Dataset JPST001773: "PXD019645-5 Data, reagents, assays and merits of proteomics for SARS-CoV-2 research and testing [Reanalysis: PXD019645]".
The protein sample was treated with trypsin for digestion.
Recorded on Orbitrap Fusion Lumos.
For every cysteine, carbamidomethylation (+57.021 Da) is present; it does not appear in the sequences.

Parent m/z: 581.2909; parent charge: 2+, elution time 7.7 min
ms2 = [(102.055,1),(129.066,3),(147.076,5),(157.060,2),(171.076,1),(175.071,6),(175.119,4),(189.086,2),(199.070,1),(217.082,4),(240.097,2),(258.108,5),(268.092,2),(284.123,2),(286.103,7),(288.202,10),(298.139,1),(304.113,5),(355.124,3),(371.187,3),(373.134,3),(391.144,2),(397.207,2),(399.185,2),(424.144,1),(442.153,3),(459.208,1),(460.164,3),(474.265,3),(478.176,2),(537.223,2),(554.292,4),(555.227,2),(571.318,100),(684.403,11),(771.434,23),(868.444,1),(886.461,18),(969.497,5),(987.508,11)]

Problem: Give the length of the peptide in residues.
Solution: 11 residues in total.

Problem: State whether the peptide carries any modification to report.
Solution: No, none to report.

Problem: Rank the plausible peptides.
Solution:
1. SSTDSLPGELR (confidence 99%)

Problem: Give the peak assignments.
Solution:
102.055 imm(E)
147.076 a2
157.060 b2-H2O
171.076 int ST-H2O
175.071 b2
175.119 y1
189.086 int ST
199.070 int TD-H2O
217.082 int TD
258.108 b3-H2O
284.123 int PGE
286.103 int STD-H2O
288.202 y2
304.113 int STD
373.134 b4-H2O
391.144 b4
397.207 int LPGE
460.164 b5-H2O
474.265 y4
478.176 b5
554.292 y5-NH3
571.318 y5
684.403 y6
771.434 y7
868.444 y8-H2O
886.461 y8
969.497 y9-H2O
987.508 y9

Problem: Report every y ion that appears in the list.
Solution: y1, y2, y4, y5, y6, y7, y8 and y9.

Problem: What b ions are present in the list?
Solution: b2, b4 and b5.